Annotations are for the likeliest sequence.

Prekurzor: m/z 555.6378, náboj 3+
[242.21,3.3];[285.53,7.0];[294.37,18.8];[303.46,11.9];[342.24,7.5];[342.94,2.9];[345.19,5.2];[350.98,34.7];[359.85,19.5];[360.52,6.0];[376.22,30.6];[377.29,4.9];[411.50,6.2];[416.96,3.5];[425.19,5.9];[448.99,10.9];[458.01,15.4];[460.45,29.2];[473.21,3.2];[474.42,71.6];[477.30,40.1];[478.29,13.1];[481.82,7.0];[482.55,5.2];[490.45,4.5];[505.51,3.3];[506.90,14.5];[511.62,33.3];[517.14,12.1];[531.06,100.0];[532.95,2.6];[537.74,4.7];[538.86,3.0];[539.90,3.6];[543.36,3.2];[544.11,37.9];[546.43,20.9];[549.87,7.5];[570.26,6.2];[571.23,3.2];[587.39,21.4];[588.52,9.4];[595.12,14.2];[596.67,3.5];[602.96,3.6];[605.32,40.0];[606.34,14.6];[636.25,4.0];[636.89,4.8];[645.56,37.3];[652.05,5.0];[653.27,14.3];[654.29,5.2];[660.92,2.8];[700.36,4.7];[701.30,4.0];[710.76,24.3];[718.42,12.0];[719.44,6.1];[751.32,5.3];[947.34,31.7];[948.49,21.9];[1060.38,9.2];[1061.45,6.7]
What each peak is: 376.22 y1 | 477.30 y2 | 605.32 y3 | 303.46 y3²⁺ | 718.42 y4 | 359.85 y4²⁺ | 458.01 y6²⁺ | 660.92 y9²⁺ | 345.19 b1 | 570.26 b3 | 751.32 b4 | 947.34 b6 | 474.42 b6²⁺ | 1060.38 b7 | 531.06 b7²⁺ | 595.12 b8²⁺ | 645.56 b9²⁺ | 587.39 y3-H2O | 700.36 y4-H2O | 448.99 y6-H2O²⁺ | 653.27 b4-H3PO4 | 481.82 b7-H3PO4²⁺ | 636.25 b9-H2O²⁺ | 377.29 y1 13C | 478.29 y2 13C | 588.52 y3-H2O 13C | 606.34 y3 13C | 654.29 b4-H3PO4 13C | 719.44 y4 13C | 948.49 b6 13C | 1061.45 b7 13C
Sequence: (tmt)-DPQT(ph)PVLQTK(tmt)
Est. probability: 0.99
PTMs: a TMT 6/10/11-plex tag on the N-terminus, phosphorylation on T4 and a TMT 6/10/11-plex tag on K10
Chemical formula: C65[13C]8H124N15[15N]2O24P
Share of listed intensity explained: 64%
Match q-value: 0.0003
From protein: Targeting protein for Xklp2 (TPX2, Q9ULW0)
Position in protein: 366-375
Observed mass: 1663.892 Da
Order not shown by the fragments: P2-Q3, P5-V6

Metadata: The specimen is from Homo sapiens. The study examines how short (3 h) amino acid withdrawal remodels the phosphoproteome of cytosolic and nuclear fractions of HEK293T cells. Fractionated samples from fed and starved cells were combined by TMT labelling, enriched for phosphopeptides and split into high-pH fractions. Recorded for this sample: strain: HEK293T; material: cells; extract: phosphopeptide enrichment (Fe-NTA); fraction: 5. The peptides come from proteins digested with trypsin. How were the spectra acquired? On Orbitrap Fusion Lumos, using CID. Fragment tolerance: 0.5 m/z.